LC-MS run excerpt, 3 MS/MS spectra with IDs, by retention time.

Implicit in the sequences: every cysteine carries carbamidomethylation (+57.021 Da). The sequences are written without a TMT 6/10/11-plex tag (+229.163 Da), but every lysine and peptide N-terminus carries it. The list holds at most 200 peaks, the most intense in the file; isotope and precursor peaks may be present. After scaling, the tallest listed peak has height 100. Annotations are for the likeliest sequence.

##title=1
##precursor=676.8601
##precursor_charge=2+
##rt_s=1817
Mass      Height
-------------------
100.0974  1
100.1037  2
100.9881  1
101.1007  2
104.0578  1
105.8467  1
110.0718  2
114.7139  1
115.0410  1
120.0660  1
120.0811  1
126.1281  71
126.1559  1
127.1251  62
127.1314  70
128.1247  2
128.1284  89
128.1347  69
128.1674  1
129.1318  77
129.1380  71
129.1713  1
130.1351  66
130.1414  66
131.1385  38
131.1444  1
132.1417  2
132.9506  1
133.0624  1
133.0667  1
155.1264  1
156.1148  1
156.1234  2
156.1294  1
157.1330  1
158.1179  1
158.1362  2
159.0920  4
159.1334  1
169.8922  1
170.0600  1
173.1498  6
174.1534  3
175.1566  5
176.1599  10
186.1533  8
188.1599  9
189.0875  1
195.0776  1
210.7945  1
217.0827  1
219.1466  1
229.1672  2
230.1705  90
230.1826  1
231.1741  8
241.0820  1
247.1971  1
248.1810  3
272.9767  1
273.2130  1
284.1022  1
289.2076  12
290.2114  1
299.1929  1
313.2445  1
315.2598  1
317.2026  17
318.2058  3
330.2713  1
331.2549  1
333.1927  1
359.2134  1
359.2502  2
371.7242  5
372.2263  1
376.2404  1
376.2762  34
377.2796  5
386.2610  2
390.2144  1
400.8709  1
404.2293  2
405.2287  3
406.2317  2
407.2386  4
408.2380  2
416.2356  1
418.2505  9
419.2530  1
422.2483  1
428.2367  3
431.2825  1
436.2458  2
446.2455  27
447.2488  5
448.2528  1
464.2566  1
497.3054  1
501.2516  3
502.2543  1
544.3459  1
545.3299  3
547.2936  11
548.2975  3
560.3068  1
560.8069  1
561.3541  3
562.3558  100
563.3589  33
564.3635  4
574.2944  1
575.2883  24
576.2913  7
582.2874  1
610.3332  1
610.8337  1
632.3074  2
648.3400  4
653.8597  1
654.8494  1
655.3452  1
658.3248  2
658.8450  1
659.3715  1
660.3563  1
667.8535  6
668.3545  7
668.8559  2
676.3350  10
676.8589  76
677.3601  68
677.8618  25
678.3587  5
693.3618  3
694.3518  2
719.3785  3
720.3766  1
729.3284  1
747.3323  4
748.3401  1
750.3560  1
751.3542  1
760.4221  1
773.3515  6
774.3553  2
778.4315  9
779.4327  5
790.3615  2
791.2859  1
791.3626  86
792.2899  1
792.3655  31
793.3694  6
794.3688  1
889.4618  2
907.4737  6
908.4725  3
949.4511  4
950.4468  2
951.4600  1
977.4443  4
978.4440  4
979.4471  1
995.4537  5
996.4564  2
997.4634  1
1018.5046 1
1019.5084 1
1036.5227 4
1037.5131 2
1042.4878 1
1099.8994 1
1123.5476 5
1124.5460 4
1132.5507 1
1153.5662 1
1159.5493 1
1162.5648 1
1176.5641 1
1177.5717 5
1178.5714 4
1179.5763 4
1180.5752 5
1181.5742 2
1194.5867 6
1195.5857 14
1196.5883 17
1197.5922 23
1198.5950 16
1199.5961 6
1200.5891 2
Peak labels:
mz,ion
126.1281,tag reporter
127.1251,tag reporter
127.1314,tag reporter
128.1247,tag reporter
128.1284,tag reporter
128.1347,tag reporter
129.1318,tag reporter
129.1380,tag reporter
130.1351,tag reporter
130.1414,tag reporter
131.1385,tag reporter
131.1444,tag reporter
132.1417,tag reporter isotope
159.0920,imm W
189.0875,internal-TD-CO
217.0827,internal-TD
230.1705,intact tag
231.1741,intact tag isotope
289.2076,a1+
290.2114,a1+ isotope
317.2026,b1+
318.2058,b1+ isotope
359.2502,y1-NH3+
376.2762,y1+
377.2796,y1+ isotope
418.2505,a2+
419.2530,a2+ isotope
428.2367,b2-H2O+
446.2455,b2+
447.2488,b2+ isotope
448.2528,b2+ 2nd isotope
544.3459,y2-H2O+
545.3299,y2-NH3+
547.2936,a3+
548.2975,a3+ isotope
562.3558,y2+
563.3589,y2+ isotope
564.3635,y2+ 2nd isotope
575.2883,b3+
576.2913,b3+ isotope
658.3248,b4-H2O+
659.3715,y3-H2O+
660.3563,y3-NH3+
667.8535,precursor-H2O++
668.3545,precursor-H2O++ isotope
668.8559,precursor-H2O++ 2nd isotope
676.8589,precursor++
677.3601,precursor++ isotope
677.8618,precursor++ 2nd isotope
678.3587,precursor++ 3rd isotope
760.4221,y4-H2O+
773.3515,b5-H2O+
774.3553,b5-H2O+ isotope
778.4315,y4+
779.4327,y4+ isotope
791.3626,b5+
792.3655,b5+ isotope
793.3694,b5+ 2nd isotope
794.3688,b5+ 3rd isotope
889.4618,y5-H2O+
907.4737,y5+
908.4725,y5+ isotope
949.4511,a6+
950.4468,a6+ isotope
977.4443,b6+
978.4440,b6+ isotope
979.4471,b6+ 2nd isotope
1018.5046,y6-H2O+
1036.5227,y6+
First choice: SEETDWK
Reliability: 98%
Modifications: only the fixed ones; Calculated monoisotopic mass: 1351.7025 Da; Matched intensity: 84%; Bond coverage: 5 of 6

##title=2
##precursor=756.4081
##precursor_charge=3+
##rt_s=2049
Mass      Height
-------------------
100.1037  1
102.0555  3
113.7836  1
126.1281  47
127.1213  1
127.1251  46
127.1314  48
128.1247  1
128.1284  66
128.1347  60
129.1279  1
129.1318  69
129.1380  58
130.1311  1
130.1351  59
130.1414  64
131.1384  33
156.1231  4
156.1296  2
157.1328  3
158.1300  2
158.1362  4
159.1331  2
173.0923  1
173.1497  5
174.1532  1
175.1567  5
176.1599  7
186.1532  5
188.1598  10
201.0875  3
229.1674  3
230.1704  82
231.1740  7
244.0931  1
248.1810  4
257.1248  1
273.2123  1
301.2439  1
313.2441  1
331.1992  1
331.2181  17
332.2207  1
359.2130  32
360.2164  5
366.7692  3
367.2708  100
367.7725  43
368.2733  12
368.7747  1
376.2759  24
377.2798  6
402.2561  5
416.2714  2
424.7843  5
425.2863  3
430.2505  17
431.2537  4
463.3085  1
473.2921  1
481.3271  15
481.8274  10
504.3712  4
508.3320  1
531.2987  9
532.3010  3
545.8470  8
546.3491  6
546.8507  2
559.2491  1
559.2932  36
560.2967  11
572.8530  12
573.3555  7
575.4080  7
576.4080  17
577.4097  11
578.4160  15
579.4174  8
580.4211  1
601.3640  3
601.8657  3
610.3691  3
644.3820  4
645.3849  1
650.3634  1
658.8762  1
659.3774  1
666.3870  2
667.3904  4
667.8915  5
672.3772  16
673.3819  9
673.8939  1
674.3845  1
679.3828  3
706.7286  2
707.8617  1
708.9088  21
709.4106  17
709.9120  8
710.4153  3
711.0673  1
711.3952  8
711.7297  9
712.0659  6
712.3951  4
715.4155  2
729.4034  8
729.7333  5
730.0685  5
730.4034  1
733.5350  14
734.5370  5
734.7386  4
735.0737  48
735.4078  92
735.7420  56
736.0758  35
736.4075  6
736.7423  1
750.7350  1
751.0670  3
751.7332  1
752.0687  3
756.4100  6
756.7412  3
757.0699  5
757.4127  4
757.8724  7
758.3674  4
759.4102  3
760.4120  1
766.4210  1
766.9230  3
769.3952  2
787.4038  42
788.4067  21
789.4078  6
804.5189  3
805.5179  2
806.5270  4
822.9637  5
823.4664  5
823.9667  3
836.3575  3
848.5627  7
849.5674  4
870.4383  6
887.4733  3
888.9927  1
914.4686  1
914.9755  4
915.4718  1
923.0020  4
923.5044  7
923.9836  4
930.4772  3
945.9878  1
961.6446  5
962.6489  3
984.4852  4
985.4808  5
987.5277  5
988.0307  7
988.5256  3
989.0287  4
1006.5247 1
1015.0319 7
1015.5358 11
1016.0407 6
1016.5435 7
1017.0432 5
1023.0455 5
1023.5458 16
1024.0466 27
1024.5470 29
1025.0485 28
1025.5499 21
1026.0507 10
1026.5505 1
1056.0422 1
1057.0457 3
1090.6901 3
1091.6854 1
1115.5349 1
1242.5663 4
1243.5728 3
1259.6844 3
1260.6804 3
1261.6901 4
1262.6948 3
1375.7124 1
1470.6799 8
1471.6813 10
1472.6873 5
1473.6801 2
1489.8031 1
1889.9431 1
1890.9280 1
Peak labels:
mz,ion
102.0555,imm E
126.1281,tag reporter
127.1213,tag reporter
127.1251,tag reporter
127.1314,tag reporter
128.1247,tag reporter
128.1284,tag reporter
128.1347,tag reporter
129.1279,tag reporter
129.1318,tag reporter
129.1380,tag reporter
130.1311,tag reporter
130.1351,tag reporter
130.1414,tag reporter
131.1384,tag reporter
230.1704,intact tag
231.1740,intact tag isotope
331.2181,a1+
332.2207,a1+ isotope
359.2130,b1+
360.2164,b1+ isotope
367.2708,y2++
367.7725,y2++ isotope
368.2733,y2++ 2nd isotope
368.7747,y2++ 3rd isotope
376.2759,y1+
377.2798,y1+ isotope
402.2561,a2+
416.2714,y3-NH3++
424.7843,y3++
425.2863,y3++ isotope
430.2505,b2+
431.2537,b2+ isotope
481.3271,y4++
481.8274,y4++ isotope
531.2987,a3+
532.3010,a3+ isotope
545.8470,y5++
546.3491,y5++ isotope
546.8507,y5++ 2nd isotope
559.2932,b3+
560.2967,b3+ isotope
601.3640,y6-H2O++
601.8657,y6-H2O++ isotope
610.3691,y6++
644.3820,a4+
645.3849,a4+ isotope
658.8762,y7-NH3++
659.3774,y7-NH3++ isotope
667.3904,y7++
667.8915,y7++ isotope
672.3772,b4+
673.3819,b4+ isotope
674.3845,b4+ 2nd isotope
715.4155,internal-ELDK
733.5350,y2+
734.5370,y2+ isotope
735.0737,precursor-CH4SO+++
735.4078,precursor-CH4SO+++ isotope
735.7420,precursor-CH4SO+++ 2nd isotope
736.0758,precursor-CH4SO+++ 3rd isotope
750.7350,precursor-NH3+++
751.0670,precursor-NH3+++ isotope
756.4100,precursor+++
756.7412,precursor+++ isotope
757.0699,precursor+++ 2nd isotope
759.4102,a5+
760.4120,a5+ isotope
769.3952,b5-H2O+
787.4038,b5+
788.4067,b5+ isotope
789.4078,b5+ 2nd isotope
848.5627,y3+
849.5674,y3+ isotope
870.4383,b6-CH4SO+
961.6446,y4+
962.6489,y4+ isotope
984.4852,b7-CH4SO+
985.4808,b7-CH4SO+ isotope
1090.6901,y5+
1091.6854,y5+ isotope
1242.5663,b9-CH4SO+
1243.5728,b9-CH4SO+ isotope
1470.6799,b11-CH4SO+
1471.6813,b11-CH4SO+ isotope
1472.6873,b11-CH4SO+ 2nd isotope
1473.6801,b11-CH4SO+ 3rd isotope
First choice: EAELDM[+15.9949]NEELDKK
Reliability: 99%
Modifications: oxidation on M6; Calculated monoisotopic mass: 2266.1971 Da; Matched intensity: 72%; Bond coverage: 12 of 12

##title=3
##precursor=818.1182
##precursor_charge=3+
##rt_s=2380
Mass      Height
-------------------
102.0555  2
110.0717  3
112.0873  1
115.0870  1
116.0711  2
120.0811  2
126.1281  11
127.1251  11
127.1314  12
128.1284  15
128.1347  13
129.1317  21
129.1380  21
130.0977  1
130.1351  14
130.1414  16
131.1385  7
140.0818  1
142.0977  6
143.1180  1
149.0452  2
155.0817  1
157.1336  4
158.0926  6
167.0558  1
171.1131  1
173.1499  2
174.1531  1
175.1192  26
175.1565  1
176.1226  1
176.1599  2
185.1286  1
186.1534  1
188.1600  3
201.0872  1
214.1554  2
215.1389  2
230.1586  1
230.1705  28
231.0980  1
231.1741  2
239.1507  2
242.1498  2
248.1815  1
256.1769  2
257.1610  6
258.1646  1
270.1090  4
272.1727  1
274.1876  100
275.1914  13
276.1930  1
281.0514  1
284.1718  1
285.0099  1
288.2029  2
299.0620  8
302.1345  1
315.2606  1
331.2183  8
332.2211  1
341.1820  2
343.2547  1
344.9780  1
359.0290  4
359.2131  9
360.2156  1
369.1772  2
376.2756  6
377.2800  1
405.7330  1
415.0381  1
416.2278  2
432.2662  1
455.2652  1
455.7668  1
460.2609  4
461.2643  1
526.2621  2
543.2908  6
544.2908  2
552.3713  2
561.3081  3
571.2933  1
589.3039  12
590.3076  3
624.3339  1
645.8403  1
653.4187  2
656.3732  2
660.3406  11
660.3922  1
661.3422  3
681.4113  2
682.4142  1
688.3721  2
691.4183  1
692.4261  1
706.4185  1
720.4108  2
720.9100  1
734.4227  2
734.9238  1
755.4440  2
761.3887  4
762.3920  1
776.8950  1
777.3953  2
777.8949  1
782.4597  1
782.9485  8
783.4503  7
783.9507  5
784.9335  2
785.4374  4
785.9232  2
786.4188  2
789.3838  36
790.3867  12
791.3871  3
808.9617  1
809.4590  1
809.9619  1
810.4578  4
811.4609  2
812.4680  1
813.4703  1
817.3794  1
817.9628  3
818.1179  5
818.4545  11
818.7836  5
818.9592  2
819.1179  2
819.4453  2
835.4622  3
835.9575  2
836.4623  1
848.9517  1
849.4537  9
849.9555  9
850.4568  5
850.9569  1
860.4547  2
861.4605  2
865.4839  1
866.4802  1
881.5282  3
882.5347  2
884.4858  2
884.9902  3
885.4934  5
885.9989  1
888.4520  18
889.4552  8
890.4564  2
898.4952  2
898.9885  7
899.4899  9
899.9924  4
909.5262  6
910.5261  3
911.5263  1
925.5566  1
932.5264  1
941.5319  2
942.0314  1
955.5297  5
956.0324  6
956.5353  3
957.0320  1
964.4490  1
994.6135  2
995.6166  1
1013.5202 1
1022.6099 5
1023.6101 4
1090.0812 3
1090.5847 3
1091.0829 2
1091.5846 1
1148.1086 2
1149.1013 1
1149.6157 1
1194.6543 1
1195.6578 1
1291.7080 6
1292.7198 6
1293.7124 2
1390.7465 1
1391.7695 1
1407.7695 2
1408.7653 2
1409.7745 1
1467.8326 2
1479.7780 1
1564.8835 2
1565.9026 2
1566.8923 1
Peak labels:
mz,ion
102.0555,imm E
112.0873,imm R-NH3
126.1281,tag reporter
127.1251,tag reporter
127.1314,tag reporter
128.1284,tag reporter
128.1347,tag reporter
129.1317,tag reporter
129.1380,tag reporter
130.1351,tag reporter
130.1414,tag reporter
131.1385,tag reporter
155.0817,internal-PG
158.0926,y1-NH3+
175.1192,y1+
176.1226,y1+ isotope
201.0872,internal-EA
230.1705,intact tag
231.0980,internal-TE
231.1741,intact tag isotope
256.1769,y2-H2O+
257.1610,y2-NH3+
258.1646,y2-NH3+ isotope
270.1090,internal-PGD
274.1876,y2+
275.1914,y2+ isotope
276.1930,y2+ 2nd isotope
302.1345,internal-TEA
331.2183,a1+
332.2211,a1+ isotope
359.2131,b1+
360.2156,b1+ isotope
369.1772,internal-PGDV
432.2662,a2+
460.2609,b2+
461.2643,b2+ isotope
526.2621,y5-NH3+
543.2908,y5+
544.2908,y5+ isotope
552.3713,internal-PPK
561.3081,a3+
571.2933,b3-H2O+
589.3039,b3+
590.3076,b3+ isotope
656.3732,y6+
660.3406,b4+
661.3422,b4+ isotope
681.4113,internal-PPKE
682.4142,internal-PPKE isotope
720.4108,b9++
720.9100,b9++ isotope
734.4227,y11++
734.9238,y11++ isotope
755.4440,y7+
761.3887,a5+
762.3920,a5+ isotope
782.9485,y12++
783.4503,y12++ isotope
783.9507,y12++ 2nd isotope
784.9335,b10++
785.4374,b10++ isotope
789.3838,b5+
790.3867,b5+ isotope
791.3871,b5+ 2nd isotope
810.4578,internal-PPKEE
811.4609,internal-PPKEE isotope
812.4680,internal-PKEEV
813.4703,internal-PKEEV isotope
818.1179,precursor+++
818.4545,precursor+++ isotope
818.7836,precursor+++ 2nd isotope
819.1179,precursor+++ 3rd isotope
849.4537,b11++
849.9555,b11++ isotope
850.4568,b11++ 2nd isotope
850.9569,b11++ 3rd isotope
860.4547,a6+
861.4605,a6+ isotope
884.4858,y8+
888.4520,b6+
889.4552,b6+ isotope
890.4564,b6+ 2nd isotope
898.9885,b12++
899.4899,b12++ isotope
899.9924,b12++ 2nd isotope
909.5262,internal-PPKEEV
910.5261,internal-PPKEEV isotope
911.5263,internal-PPKEEV 2nd isotope
925.5566,internal-PKEEVI
932.5264,y15++
955.5297,b13++
956.0324,b13++ isotope
956.5353,b13++ 2nd isotope
957.0320,b13++ 3rd isotope
1013.5202,y9+
1090.0812,b16++
1090.5847,b16++ isotope
1091.0829,b16++ 2nd isotope
1091.5846,b16++ 3rd isotope
1467.8326,y11+
1564.8835,y12+
First choice: ETEAEVPPKEEVIPGDVR
Reliability: 99%
Modifications: only the fixed ones; Calculated monoisotopic mass: 2451.3263 Da; Matched intensity: 79%; Bond coverage: 14 of 17

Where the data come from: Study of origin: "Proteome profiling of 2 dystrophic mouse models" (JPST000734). organism=Mus musculus. Muscle cryosections lysed in SDS, filter-aided digestion with trypsin, TMT10plex labelling, IPG-IEF pH 3.7-4.9 peptide fractionation; nanoLC C18 with DMSO/formic acid gradient, Q Exactive data-dependent top-5 HCD. Sample details: strain: C57BL/6 background; material: tibialis anterior muscle; health: mixed: healthy and Duchenne muscular dystrophy models; multiplexed genotypes: wild type, mdx, mdx52 (3 mice each); fraction: IEF fraction 25. The peptides come from proteins digested with trypsin. Which instrument and fragmentation? Q Exactive and HCD.